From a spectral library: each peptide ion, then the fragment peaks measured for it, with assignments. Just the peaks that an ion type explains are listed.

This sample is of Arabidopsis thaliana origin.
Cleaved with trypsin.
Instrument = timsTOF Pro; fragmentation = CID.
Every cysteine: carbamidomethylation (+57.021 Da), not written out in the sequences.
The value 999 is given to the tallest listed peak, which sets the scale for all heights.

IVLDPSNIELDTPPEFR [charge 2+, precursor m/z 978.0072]
<peaks>
{412.226, 52} int. PSNI
{441.278, 168} b4+
{548.289, 46} y4+
{607.351, 36} b6-H2O+
{625.366, 45} b6+
{645.343, 451} y5+
{746.400, 213} y6+
{757.876, 31} y13++
{861.425, 38} y7+
{921.468, 81} y16++
{974.508, 40} y8+
{1103.553, 133} y9+
{1209.667, 51} b11+
{1514.769, 62} y13+
{1629.807, 184} y14+
{1955.038, 999} precursor+
</peaks>
Conf.: 99%